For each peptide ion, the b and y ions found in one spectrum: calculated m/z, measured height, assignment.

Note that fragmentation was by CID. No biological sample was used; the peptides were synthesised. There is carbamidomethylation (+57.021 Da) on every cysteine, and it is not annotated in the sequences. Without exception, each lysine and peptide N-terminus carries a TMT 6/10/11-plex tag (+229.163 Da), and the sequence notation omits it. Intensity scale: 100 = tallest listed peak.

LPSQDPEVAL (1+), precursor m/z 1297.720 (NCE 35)
527.339 2 b3
528.303 3 y5
655.398 5 b4
770.425 100 b5
955.473 22 y9
996.520 15 b7
1095.588 26 b8
1166.625 24 b9

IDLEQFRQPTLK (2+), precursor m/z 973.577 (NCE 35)
343.254 7 b1
376.276 17 y1
458.281 39 b2
486.314 2 y6^2
489.360 8 y2
559.848 2 y7^2
566.322 2 b7^2
571.365 8 b3
590.407 3 y3
623.877 22 y8^2
630.351 2 b8^2
678.877 4 b9^2
687.460 45 y4
688.398 11 y9^2
700.408 27 b4
729.401 3 b10^2
744.940 100 y10^2
785.943 8 b11^2
802.454 13 y11^2
815.519 10 y5
828.466 13 b5
975.535 1 b6
1118.688 14 y7
1131.636 19 b7
1246.747 18 y8
1259.695 17 b8
1356.747 2 b9
1375.790 7 y9
1457.795 4 b10
1488.874 25 y10
1570.879 11 b11
1603.901 11 y11

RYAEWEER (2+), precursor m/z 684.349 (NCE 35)
304.162 68 y2
310.145 3 y4^2
375.211 4 b4^2
386.271 15 b1
410.185 3 y6^2
433.204 5 y3
468.250 4 b5^2
491.717 2 y7^2
532.772 11 b6^2
549.335 10 b2
597.293 70 b7^2
619.283 74 y4
620.372 46 b3
748.326 5 y5
749.414 57 b4
819.363 8 y6
935.494 7 b5
982.427 30 y7
1064.536 100 b6
1193.579 45 b7

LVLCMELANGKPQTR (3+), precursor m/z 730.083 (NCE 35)
276.167 2 y2
343.254 35 b1
404.225 1 y3
429.772 4 y5^2
442.323 45 b2
458.282 13 y6^2
501.278 63 y4
515.304 17 y7^2
550.822 13 y8^2
555.407 33 b3
607.364 59 y9^2
671.886 10 y10^2
715.437 77 b4
737.406 6 y11^2
817.421 36 y12^2
844.486 96 b11^2
846.478 25 b5
858.536 9 y5
873.963 68 y13^2
893.012 2 b12^2
915.557 32 y6
923.497 100 y14^2
957.041 15 b13^2
975.520 69 b6
1007.565 36 b14^2
1029.600 28 y7
1088.604 18 b7
1100.637 24 y8
1159.642 11 b8
1213.721 8 y9
1273.685 6 b9
1330.706 4 b10
1342.764 5 y10
1473.805 2 y11
1633.835 2 y12

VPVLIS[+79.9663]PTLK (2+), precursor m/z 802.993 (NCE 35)
329.239 54 b1
376.276 51 y1
426.291 3 b2
427.733 2 y5^2
484.275 2 y6^2
489.360 16 y2
525.360 14 b3
540.817 2 y7^2
590.407 15 y3
638.444 32 b4
687.460 100 y4
751.528 34 b5
854.459 8 y5
918.526 4 b6
967.543 6 y6
1015.579 3 b7
1080.627 6 y7
1116.627 6 b8
1179.695 34 y8
1229.711 13 b9
1276.748 32 y9

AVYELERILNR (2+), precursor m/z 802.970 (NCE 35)
289.162 3 y2
301.207 29 b1
400.276 45 b2
402.246 10 y3
457.283 10 y7^2
515.330 39 y4
545.808 13 b7^2
563.339 29 b3
602.350 13 b8^2
603.336 10 y9^2
652.870 16 y10^2
658.892 61 b9^2
671.431 52 y5
692.382 90 b4
715.914 55 b10^2
805.466 23 b5
913.558 26 y7
934.508 100 b6
1042.600 6 y8
1090.609 16 b7
1203.693 6 b8
1205.664 10 y9
1304.732 6 y10
1316.778 13 b9
1430.820 61 b10

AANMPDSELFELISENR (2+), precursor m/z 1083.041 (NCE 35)
301.207 1 b1
372.244 12 b2
418.204 2 y3
486.287 34 b3
504.261 2 y8^2
505.237 13 y4
617.328 46 b4
618.321 19 y5
714.381 2 b5
731.405 30 y6
774.881 2 y13^2
829.408 100 b6
840.401 5 y14^2
860.447 7 y7
897.422 5 y15^2
916.440 6 b7
1007.516 17 y8
1045.482 23 b8
1120.600 20 y9
1158.566 16 b9
1305.635 9 b10
1336.674 92 y11
1434.677 35 b11
1451.701 5 y12
1547.761 11 b12
1548.754 95 y13
1660.845 19 b13
1679.795 10 y14
1793.837 10 y15
1864.875 13 y16
1876.920 7 b15
1990.963 4 b16

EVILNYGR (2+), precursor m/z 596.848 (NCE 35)
175.119 14 y1
232.140 81 y2
359.213 77 b1
368.211 5 y6^2
395.204 51 y3
417.745 7 y7^2
458.281 79 b2
509.247 65 y4
571.365 100 b3
622.331 40 y5
684.449 60 b4
735.415 86 y6
798.492 86 b5
834.483 81 y7
961.556 30 b6
1018.577 42 b7

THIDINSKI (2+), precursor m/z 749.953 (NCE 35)
331.218 12 b1
348.698 1 b4^2
468.277 24 b2
489.360 9 y2
505.777 1 b7^2
576.392 12 y3
581.361 78 b3
584.848 8 y8^2
684.406 100 b8^2
690.435 24 y4
696.388 80 b4
803.519 73 y5
809.472 10 b5
918.546 52 y6
923.515 8 b6
1010.547 3 b7
1031.630 23 y7
1168.689 22 y8

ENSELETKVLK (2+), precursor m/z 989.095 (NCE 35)
376.276 83 y1
473.256 25 b2
489.360 75 y2
523.871 17 y5^2
588.428 50 y3
644.934 92 y7^2
689.330 75 b4
695.385 8 b8^2
709.455 8 y8^2
744.919 25 b9^2
801.461 92 b10^2
802.414 75 b5
809.993 83 y10^2
931.457 83 b6
945.686 58 y4
1032.505 8 b7
1046.734 33 y5
1175.776 50 y6
1288.860 100 y7
1389.763 58 b8
1417.903 17 y8
1488.831 42 b9
1504.935 25 y9
1601.915 50 b10
1618.978 17 y10

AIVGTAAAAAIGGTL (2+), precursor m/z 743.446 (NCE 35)
301.207 19 b1
414.291 23 b2
460.277 12 y5
513.360 100 b3
531.314 15 y6
570.381 85 b4
602.351 15 y7
671.429 8 b5
673.388 12 y8
813.503 8 b7
815.462 8 y10
884.540 15 b8
916.510 4 y11
955.577 27 b9
973.531 4 y12
1026.615 31 b10
1072.600 4 y13
1139.699 19 b11
1185.684 8 y14
1196.720 8 b12

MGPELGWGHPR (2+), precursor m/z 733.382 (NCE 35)
272.172 20 y2
361.211 35 b1
409.231 6 y3
418.232 35 b2
466.252 12 y4
515.285 4 b3
524.770 4 y9^2
553.281 6 y10^2
597.800 23 b9^2
644.328 69 b4
646.326 4 b10^2
652.331 15 y5
709.353 64 y6
757.412 24 b5
814.433 19 b6
822.437 61 y7
951.480 3 y8
1000.512 22 b7
1048.532 35 y9
1057.534 51 b8
1105.554 100 y10
1194.593 42 b9
1291.646 10 b10

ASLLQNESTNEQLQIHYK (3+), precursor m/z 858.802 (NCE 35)
301.207 13 b1
338.703 19 y3^2
376.276 53 y1
388.239 10 b2
395.245 4 y4^2
459.274 5 y5^2
501.323 18 b3
515.816 6 y6^2
539.339 64 y2
579.845 6 y7^2
614.407 31 b4
644.367 7 y8^2
676.398 100 y3
701.388 9 y9^2
742.466 34 b5
751.912 9 y10^2
789.482 40 y4
795.428 25 y11^2
916.971 10 y13^2
917.541 33 y5
981.000 5 y14^2
985.552 47 b7
1018.534 42 b16^2
1030.625 19 y6
1037.542 8 y15^2
1072.584 19 b8
1094.084 4 y16^2
1100.066 30 b17^2
1137.600 9 y17^2
1158.683 22 y7
1173.631 20 b9
1287.726 13 y8
1401.769 2 y9
1416.717 22 b11
1544.775 9 b12
1657.859 4 b13
1785.918 4 b14
1899.002 6 b15